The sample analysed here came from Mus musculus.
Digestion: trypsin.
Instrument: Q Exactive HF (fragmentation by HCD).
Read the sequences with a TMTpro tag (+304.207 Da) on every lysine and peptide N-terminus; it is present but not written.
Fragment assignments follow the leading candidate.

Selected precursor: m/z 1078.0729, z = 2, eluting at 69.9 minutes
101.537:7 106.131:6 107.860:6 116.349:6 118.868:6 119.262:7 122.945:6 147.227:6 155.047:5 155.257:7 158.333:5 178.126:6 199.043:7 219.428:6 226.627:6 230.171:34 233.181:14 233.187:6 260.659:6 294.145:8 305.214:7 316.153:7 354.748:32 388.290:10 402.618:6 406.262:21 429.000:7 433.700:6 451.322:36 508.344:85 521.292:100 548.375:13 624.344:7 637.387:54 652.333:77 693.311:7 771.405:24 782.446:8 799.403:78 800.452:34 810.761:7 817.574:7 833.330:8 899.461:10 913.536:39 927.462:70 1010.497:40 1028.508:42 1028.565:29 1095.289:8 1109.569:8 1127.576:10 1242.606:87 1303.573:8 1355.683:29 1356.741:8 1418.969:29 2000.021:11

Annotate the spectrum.
451.322 = y1 +K, 508.344 = y2 +G, 637.387 = y3 +E, 800.452 = y4 +Y, 913.536 = y5 +L, 1028.565 = y6 +D, 1356.741 = y9 +QTV, 406.262 = b1 +T, 521.292 = b2 +D, 652.333 = b3 +M, 799.403 = b4 +F, 927.462 = b5 +Q, 1028.508 = b6 +T, 1127.576 = b7 +V, 1242.606 = b8 +D, 1355.683 = b9 +L, 782.446 = y4-H2O, 1010.497 = b6-H2O, 1109.569 = b7-H2O, 624.344 = a3, 771.405 = a4, 899.461 = a5, 316.153 = internal TVD, 305.214 = whole tag

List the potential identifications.
TDMFQTVDLYEGK (near certain)

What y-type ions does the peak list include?
y1, y2, y3, y4, y5, y6 and y9.